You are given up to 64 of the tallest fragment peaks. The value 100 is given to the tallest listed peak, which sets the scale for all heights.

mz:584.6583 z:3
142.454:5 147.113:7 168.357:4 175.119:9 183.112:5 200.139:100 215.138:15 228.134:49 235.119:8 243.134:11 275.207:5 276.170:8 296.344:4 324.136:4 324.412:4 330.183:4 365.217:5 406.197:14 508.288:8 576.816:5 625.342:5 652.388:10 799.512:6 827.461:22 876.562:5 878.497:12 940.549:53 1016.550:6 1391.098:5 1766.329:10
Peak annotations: {"y1 +R": 175.119, "y4 +GSS": 406.197, "y8": 878.497, "y9^2+ +H": 508.288, "y10^2+ +H": 576.816, "y11^2+ +P": 625.342, "b2 +LE": 243.134, "a2": 215.138}
Peptide call: LEFLPHHFLLVGSSR 99%
PTMs: none
Chemical formula: C83H126N22O20
Matched intensity: 19%
Bonds covered: 7 of 14
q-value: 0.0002
Species: Caenorhabditis elegans
Measured neutral mass: 1750.953 Da
Stretches of unproven order: L1-E2, F3-L4, F8-V11, G12-S14

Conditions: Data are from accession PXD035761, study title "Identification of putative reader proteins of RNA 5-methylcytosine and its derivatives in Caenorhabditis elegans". Source organism: Caenorhabditis elegans. The sample: material: whole worm lysate, RNA bait pulldown; time: gravid adult; medium: NGM plates with E. coli HB101. The proteins had been digested by trypsin. Recorded on Q Exactive. These are deconvoluted peaks, so an ion of higher charge, the precursor included, can appear at its 1+ m/z.